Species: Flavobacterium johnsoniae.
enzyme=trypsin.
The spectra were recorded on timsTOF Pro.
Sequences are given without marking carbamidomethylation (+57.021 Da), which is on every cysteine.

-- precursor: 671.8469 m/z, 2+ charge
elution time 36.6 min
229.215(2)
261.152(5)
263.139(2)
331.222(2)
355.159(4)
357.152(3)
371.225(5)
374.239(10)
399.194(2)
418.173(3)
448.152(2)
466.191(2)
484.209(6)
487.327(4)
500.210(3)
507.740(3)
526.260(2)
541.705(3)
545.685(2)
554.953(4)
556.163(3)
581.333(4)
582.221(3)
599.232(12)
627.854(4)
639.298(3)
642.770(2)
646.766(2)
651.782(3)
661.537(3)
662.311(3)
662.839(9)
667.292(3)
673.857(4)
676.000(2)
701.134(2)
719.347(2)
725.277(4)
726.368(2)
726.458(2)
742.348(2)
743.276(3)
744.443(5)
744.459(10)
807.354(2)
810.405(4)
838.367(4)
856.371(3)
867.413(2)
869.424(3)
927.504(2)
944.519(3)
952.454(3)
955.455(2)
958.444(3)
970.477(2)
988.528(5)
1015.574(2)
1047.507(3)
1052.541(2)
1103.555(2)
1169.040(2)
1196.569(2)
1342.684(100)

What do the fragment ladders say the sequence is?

With m/z 671.8469 and charge 2+, the precursor has a neutral mass of 1341.679 Da.

y ions: C-terminus first, starting mass water plus a proton (19.018):
y2 261.152: +242.134 = a gap that fits E + L/I, or K + N (order open)
y3 374.239: +113.087 = L/I
y4 487.327: +113.088 = L/I
y(n) 744.459: +257.132 = a gap that fits A + W, or E + K, or R + T (order open)
y(n) 988.528: +244.069 = a gap that fits D + E, or M(+15.99) + P (order open)
y(n) 1103.555: +115.027 = D
End of the y ladder to MH+: 239.13 = residues not identified by this step

Reading the b ions from the N-terminus, with a proton (1.007) as the start:
b(n) 355.159: +354.152 = residues not identified by this step
b(n) 484.209: +129.050 = E
b(n) 599.232: +115.023 = D
b(n) 743.276: +144.044 = a gap that fits G + S (order open)
b(n) 856.371: +113.095 = L/I
b(n) 1196.569: +340.198 = residues not identified by this step
Subtracting water and the last b ion from MH+: 128.11 = K

b 1196.569 plus y 261.152 differs from the neutral mass plus two protons by 114.03 = N

That gives [gap 239.13]DED[gap 144.044]LLLNK; these steps do not settle the rest. Mass does not tell L from I, so L stands for either.

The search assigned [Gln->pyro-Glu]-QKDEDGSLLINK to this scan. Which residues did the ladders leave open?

239.13 = [Gln->pyro-Glu]-QK (calculated 239.127)
144.044 = GS (calculated 144.053)
The peptide's calculated mass is 1341.678 Da.

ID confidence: near certain
Identified fragments: 261.15 (y2); 374.24 (y3); 487.33 (y4); 744.46 (y7); 988.53 (y9); 1103.56 (y10); 355.16 (b3); 484.21 (b4); 599.23 (b5); 743.28 (b7); 856.37 (b8); 1196.57 (b11); 726.46 (y7-H2O); 466.19 (b4-H2O); 725.28 (b7-H2O); 838.37 (b8-H2O); 662.84 (precursor-H2O²⁺); 1342.68 (precursor); 371.23 (int. GSLL)